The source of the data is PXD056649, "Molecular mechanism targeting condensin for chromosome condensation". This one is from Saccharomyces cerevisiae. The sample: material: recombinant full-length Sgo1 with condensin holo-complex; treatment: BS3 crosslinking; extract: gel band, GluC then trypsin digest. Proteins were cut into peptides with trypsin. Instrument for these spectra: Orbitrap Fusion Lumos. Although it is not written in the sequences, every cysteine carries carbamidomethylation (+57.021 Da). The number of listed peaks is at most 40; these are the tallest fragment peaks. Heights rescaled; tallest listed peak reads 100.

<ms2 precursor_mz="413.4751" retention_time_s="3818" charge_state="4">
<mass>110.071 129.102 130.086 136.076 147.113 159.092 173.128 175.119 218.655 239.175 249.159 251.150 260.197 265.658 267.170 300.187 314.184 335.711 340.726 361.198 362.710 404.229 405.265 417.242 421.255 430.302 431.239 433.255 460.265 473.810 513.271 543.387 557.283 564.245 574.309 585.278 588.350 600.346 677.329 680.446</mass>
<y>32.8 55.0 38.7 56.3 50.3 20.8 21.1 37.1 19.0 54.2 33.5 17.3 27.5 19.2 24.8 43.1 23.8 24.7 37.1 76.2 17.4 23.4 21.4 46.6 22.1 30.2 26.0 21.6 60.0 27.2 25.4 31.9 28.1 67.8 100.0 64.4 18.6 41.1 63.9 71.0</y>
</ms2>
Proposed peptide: LYIRPPPHLGMNDK
Reliability: 90%
Elemental formula: C75H119N21O19S; Calculated monoisotopic mass: 1649.8712 Da; Precursor error: +0.1 ppm; Bonds covered: 4 of 13; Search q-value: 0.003; Precursor neutral mass: 1649.871 Da
Assigned peaks: [(147.113, "y1"), (564.245, "y5"), (677.329, "y6"), (513.271, "y13^3"), (129.102, "y1-18"), (130.086, "y1-17"), (249.159, "a2"), (433.255, "internal YIR"), (110.071, "H immonium"), (136.076, "Y immonium")]